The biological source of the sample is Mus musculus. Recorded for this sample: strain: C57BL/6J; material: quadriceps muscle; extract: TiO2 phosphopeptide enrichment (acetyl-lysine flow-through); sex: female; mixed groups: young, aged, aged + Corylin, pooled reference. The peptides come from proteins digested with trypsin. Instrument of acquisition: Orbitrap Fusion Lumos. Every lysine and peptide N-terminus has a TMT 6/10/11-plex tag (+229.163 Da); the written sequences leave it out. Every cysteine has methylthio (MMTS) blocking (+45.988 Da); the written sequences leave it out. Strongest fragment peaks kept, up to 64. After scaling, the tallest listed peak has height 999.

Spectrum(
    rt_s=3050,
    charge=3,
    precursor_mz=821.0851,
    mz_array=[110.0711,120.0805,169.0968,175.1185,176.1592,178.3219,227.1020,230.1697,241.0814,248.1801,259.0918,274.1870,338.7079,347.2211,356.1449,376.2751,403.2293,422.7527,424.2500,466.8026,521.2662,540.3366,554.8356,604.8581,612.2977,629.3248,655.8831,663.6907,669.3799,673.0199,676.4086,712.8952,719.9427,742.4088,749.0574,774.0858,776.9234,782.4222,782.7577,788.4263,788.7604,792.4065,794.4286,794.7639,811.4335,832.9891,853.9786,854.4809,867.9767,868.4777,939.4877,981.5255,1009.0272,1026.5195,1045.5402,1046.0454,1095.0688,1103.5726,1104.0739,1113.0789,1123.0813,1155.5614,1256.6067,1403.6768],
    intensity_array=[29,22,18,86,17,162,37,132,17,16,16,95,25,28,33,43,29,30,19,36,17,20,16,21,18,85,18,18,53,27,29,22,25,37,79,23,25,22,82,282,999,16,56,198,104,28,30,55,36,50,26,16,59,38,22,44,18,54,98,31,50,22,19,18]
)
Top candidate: GHLRPAVFTESQS[+79.9663]LPEEVR, probability 99%
PTMs: phosphorylation on S13 | Calculated monoisotopic mass: 2460.2365 Da | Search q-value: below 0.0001 | Protein match: Microtubule-associated protein (Map4, A0A0G2JFH2)
Matched peaks: 788.43: parent-H3PO4+++ | 230.17: tag ion | 811.43: y7-H3PO4 | 274.19: y2 | 175.12: y1 | 629.32: y5 | 669.38: b10++ | 868.48: b14-H3PO4++ isotope | 1046.05: b17-H3PO4++ isotope | 1026.52: y9-H3PO4 | 742.41: y6 | 867.98: b14-H3PO4++ | 356.14: internal PEE | 422.75: b6-NH3++ | 110.07: immonium H | 676.41: b4-NH3 | 403.23: y3 | 347.22: b4++ | 939.49: y8-H3PO4 | 338.71: b4-NH3++ | 776.92: b12++ | 1045.54: b17-H3PO4++ | 120.08: immonium F | 1155.56: y10-H3PO4 | 712.90: b11++ | 604.86: b9++ | 1256.61: y11-H3PO4 | 424.25: b2 | 612.30: y5-NH3 | 1403.68: y12-H3PO4